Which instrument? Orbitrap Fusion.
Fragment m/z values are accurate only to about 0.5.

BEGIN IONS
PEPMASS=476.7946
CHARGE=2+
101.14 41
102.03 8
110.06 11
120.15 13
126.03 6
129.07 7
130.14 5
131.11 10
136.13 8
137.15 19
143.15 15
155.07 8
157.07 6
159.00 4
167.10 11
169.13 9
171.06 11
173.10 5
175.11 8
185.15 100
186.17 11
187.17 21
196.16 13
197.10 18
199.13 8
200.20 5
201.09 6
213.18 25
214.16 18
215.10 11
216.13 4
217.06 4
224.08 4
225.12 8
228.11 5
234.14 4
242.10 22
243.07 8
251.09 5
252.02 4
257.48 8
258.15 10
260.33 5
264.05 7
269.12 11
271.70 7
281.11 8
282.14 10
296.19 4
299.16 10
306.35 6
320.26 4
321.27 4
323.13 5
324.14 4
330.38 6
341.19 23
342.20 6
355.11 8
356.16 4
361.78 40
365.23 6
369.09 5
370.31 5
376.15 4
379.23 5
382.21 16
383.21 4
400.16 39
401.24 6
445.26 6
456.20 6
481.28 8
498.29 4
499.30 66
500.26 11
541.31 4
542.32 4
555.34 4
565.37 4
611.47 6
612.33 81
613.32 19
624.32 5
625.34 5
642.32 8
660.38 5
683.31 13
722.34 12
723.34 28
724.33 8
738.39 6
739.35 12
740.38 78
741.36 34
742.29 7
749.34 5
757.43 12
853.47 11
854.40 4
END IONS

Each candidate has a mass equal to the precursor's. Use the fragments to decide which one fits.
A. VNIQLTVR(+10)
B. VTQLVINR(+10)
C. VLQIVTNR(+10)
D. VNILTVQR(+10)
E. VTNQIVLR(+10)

The answer is C, VLQIVTNR(+10). A count of matched b and y ions gives 6 for A, 6 for B, 11 for C, 7 for D and 3 for E.

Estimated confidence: 99%
Peaks accounted for: 167.10 is y1-18, 185.15 is y1 or a2, 213.18 is b2, 281.11 is y2-18, 282.14 is y2-17, 299.16 is y2, 323.13 is b3-18, 341.19 is b3, 361.78 is y6-18^2, 382.21 is y3-18, 400.16 is y3, 401.24 is y3 isotope, 481.28 is y4-18, 499.30 is y4, 500.26 is y4 isotope, 612.33 is y5, 613.32 is y5 isotope, 722.34 is y6-18, 723.34 is y6-17, 724.33 is y6-17 isotope, 740.38 is y6, 741.36 is y6 isotope, 853.47 is y7, 854.40 is y7 isotope